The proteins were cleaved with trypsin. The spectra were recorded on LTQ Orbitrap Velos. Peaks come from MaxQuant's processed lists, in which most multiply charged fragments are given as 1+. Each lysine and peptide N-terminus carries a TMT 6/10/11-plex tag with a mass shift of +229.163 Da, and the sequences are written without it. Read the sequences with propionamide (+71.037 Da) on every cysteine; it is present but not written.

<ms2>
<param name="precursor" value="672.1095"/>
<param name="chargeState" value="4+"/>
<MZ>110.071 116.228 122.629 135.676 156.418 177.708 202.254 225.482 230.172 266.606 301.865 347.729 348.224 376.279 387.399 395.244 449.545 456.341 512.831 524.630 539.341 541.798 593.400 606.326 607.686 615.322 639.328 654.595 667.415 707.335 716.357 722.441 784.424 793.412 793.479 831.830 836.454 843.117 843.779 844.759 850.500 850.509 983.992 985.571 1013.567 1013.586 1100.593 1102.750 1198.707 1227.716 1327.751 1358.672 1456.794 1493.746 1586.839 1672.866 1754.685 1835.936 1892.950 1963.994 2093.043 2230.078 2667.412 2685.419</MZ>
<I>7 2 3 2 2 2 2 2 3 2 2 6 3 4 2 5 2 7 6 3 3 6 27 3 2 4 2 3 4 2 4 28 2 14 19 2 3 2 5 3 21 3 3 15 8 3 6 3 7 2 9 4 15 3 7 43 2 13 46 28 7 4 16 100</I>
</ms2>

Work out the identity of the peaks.
y1 = 376.279, y2 = 539.341, y4^2+ = 512.831, y5 = 1198.707, y6 = 1327.751, y7 = 1456.794, y8^2+ = 793.412, y9 = 1672.866, y10 = 1835.936, y11 = 1892.950, y12 = 1963.994, y13 = 2093.043, y14 = 2230.078, b2 = 456.341, b3 = 593.400, b4 = 722.441, b5 = 793.479, b6 = 850.500, b7 = 1013.567, b8 = 1100.593, b9^2+ = 615.322, b10 = 1358.672, b14^3+ = 716.357, y8-18^2+ = 784.424, b8-18^2+ = 541.798, b9-18^2+ = 606.326, a7 = 985.571, parent = 2685.419, imm H = 110.071, cleaved tag = 230.172

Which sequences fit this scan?
1. IIHEAGYSEEECKQYK - 99%

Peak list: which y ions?
y1, y2, y4, y5, y6, y7, y8, y9, y10, y11, y12, y13 and y14.